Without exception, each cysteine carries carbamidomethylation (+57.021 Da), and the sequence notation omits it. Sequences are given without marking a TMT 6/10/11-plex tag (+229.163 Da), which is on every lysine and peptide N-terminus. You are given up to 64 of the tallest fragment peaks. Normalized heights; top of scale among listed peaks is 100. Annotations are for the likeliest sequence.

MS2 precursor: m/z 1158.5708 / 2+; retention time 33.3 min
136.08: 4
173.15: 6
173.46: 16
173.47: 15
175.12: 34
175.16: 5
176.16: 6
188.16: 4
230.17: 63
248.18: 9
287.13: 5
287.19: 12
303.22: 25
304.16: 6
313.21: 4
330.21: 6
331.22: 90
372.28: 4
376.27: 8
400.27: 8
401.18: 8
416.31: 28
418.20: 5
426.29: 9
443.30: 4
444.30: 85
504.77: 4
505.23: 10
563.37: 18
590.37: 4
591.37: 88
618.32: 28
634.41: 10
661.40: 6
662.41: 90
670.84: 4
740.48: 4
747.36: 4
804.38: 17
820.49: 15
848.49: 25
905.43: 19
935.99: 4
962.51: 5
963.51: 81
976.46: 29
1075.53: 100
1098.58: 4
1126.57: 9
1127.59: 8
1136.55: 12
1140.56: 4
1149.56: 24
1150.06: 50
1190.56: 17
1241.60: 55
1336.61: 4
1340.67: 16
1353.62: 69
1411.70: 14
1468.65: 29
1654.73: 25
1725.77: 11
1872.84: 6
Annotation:
y(10): 1075.53
b(4): 662.41
b(1): 331.22
b(3): 591.37
b(2): 444.30
b(6): 963.51
y(12): 1353.62
tag ion: 230.17
b(8): 1241.60
prec-17^2+: 1150.06
y(1): 175.12
y(9): 976.46
y(13): 1468.65
a(2): 416.31
y(5): 618.32
b(5): 848.49
a(1): 303.22
y(14): 1654.73
prec-18^2+: 1149.56
y(8): 905.43
a(3): 563.37
y(11): 1190.56
y(7): 804.38
b(9): 1340.67
a(5): 820.49
b(10): 1411.70
y(15): 1725.77
y(4): 505.23
a(4): 634.41
b(7): 1126.57
b(2)-18: 426.29
y(3)-17: 401.18
y(16): 1872.84
y(2): 304.16
y(3): 418.20
y(2)-17: 287.13
a(7): 1098.58
y(6): 747.36
immonium Y: 136.08
y(12)-17: 1336.61
Rank 1: TIFAWDYDVATGELSNER - 99%
PTMs: only the fixed ones; Molecular formula: C101[13C]4H155N24[15N]O34; Mass error: -0.1 ppm; Explained intensity: 88%; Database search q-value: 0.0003; Source protein: SMP-30/Gluconolactonase/LRE-like region domain-containing protein (CTHT_0024290, G0S5C2); Protein positions: 187-204; Residues whose order the peaks leave open: none

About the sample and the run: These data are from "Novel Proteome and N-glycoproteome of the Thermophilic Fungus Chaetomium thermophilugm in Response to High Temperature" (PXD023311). The sample was obtained from Thermochaetoides thermophila. Sample conditions: strain: CGMCC 3.17990; material: mycelium; medium: CCM medium; time: 3 days growth; temperature: 30, 50 and 55 °C mixed in one TMT set; fraction: 13. Digestion enzyme: trypsin. The mass spectrometer used was Q Exactive Plus, with HCD as the fragmentation method.